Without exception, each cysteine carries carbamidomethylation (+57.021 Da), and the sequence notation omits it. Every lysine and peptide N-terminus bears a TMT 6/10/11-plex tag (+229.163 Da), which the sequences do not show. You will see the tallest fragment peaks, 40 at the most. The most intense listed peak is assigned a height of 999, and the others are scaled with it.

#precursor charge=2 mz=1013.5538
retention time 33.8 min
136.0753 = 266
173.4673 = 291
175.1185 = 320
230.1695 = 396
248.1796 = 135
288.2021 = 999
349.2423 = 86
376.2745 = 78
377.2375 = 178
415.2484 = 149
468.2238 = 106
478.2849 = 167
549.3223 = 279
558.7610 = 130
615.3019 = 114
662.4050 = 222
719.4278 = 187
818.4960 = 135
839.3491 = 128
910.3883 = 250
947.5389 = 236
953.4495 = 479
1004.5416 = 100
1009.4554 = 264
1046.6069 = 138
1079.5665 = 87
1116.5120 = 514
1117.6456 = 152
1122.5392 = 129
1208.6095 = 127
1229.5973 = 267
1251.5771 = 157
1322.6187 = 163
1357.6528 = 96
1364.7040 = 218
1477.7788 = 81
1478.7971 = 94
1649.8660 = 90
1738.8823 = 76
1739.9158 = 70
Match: FTALGVEVAYTEIDIR - 99%
PTMs: only the fixed ones
Chemical formula: C90[13C]4H149N20[15N]O28
Precursor error: -2.7 ppm
Bonds covered: 11 of 15
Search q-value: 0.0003
Organism: Chaetomium thermophilum
Observed mass: 2025.093 Da
Residues the ladder does not order: Y10-D14
Identified fragments: immonium Y = 136.0753, y1 = 175.1185, tag ion = 230.1695, y2 = 288.2021, a1 = 349.2423, b1 = 377.2375, b2 = 478.2849, b3 = 549.3223, b4 = 662.4050, b5 = 719.4278, b6 = 818.4960, b7 = 947.5389, parent-H2O²⁺ = 1004.5416, b8 = 1046.6069, y9 = 1079.5665, b9 = 1117.6456, y10 = 1208.6095, y12 = 1364.7040, y13 = 1477.7788, y15 = 1649.8660

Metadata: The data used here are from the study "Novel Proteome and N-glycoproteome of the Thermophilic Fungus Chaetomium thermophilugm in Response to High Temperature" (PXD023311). Species: Thermochaetoides thermophila. Experimental condition: strain: CGMCC 3.17990; material: mycelium; medium: CCM medium; time: 3 days growth; temperature: 30, 50 and 55 °C mixed in one TMT set; fraction: 4. enzyme=trypsin. For these measurements the instrument was Q Exactive Plus and fragmentation was done by HCD.